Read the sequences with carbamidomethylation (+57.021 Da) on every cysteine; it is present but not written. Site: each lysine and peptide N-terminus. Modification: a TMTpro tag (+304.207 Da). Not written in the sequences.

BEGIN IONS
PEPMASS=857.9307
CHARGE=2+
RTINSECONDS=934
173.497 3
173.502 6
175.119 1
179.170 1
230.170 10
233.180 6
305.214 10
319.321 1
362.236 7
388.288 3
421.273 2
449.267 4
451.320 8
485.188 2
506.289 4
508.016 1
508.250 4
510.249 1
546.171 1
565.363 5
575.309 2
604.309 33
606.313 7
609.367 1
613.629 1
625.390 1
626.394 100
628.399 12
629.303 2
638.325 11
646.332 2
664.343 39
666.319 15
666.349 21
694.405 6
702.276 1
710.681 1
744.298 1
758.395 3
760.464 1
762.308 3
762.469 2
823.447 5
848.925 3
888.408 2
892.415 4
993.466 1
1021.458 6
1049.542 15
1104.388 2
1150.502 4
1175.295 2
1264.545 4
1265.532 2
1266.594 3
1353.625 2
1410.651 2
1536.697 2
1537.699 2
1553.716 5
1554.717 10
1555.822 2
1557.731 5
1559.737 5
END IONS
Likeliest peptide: GSGCPEEENK, 99%
Elemental formula: C58[13C]14H117N15[15N]4O26S; Error: -1.2 ppm; Intensity explained: 28%; Backbone bonds with an ion: 8 of 9; Source protein: Glutamate receptor ionotropic, kainate 3 (Grik3, P42264); Residues: 802-811; Taxon: Rattus norvegicus
Fragment annotation: 305.21 -> whole tag; 362.24 -> b1; 421.27 -> a2; 449.27 -> b2; 451.32 -> y1; 485.19 -> internal-PEEE; 506.29 -> b3; 565.36 -> y2; 638.33 -> a4; 666.32 -> b4; 694.41 -> y3; 823.45 -> y4; 848.93 -> precursor-H2O^2; 892.42 -> b6; 993.47 -> a7; 1021.46 -> b7; 1049.54 -> y6; 1150.50 -> b8; 1264.55 -> b9; 1266.59 -> y8; 1353.63 -> y9

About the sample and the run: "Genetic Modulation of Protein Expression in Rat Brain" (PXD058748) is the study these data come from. organism=Rattus norvegicus. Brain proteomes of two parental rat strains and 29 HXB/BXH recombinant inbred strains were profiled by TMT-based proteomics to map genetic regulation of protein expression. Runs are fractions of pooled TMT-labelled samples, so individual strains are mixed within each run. The sample: material: whole brain. Proteins were proteolysed with trypsin. The spectra come from Orbitrap Fusion, and fragmentation was by HCD.